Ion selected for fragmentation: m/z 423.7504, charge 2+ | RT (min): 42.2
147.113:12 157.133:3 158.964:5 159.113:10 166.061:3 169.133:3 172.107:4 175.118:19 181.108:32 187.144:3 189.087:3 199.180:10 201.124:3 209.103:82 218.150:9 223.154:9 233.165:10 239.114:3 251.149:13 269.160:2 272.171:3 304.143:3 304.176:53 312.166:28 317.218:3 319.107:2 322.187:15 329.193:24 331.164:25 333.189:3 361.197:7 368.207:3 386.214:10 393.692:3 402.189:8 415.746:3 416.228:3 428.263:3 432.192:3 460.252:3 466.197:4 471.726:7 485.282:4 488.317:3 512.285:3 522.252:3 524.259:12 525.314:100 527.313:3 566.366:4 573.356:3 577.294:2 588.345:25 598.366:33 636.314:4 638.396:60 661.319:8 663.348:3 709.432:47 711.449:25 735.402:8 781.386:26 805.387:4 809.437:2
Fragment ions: [(175.118, "y1 +R"), (329.193, "y3 +PG"), (428.263, "y4 +V"), (525.314, "y5 +P"), (638.396, "y6 +L"), (709.432, "y7 +A"), (209.103, "b2 +HA"), (322.187, "b3 +L"), (312.166, "y3-NH3"), (304.176, "b3-H2O"), (181.108, "a2")]
Top candidate: HALPVPGR
How sure: confident, 99%
Mods: none; Elemental formula: C38H63N13O9; Calculated monoisotopic mass: 845.4872 Da; Bond coverage: 6 of 7; Stretches of unproven order: P6-G7

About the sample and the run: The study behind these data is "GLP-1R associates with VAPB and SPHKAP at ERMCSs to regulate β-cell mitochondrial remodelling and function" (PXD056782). The sample was obtained from Rattus norvegicus. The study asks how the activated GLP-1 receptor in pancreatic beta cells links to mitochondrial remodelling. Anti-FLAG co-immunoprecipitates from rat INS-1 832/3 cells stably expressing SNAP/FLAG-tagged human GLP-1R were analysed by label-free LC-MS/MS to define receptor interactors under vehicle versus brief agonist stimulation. The sample: material: beta cell line (insulinoma cells); extract: anti-FLAG co-immunoprecipitate, on-bead tryptic digest. Proteolysis: trypsin. The peptide ions were fragmented by HCD; the mass spectrometer was Q Exactive.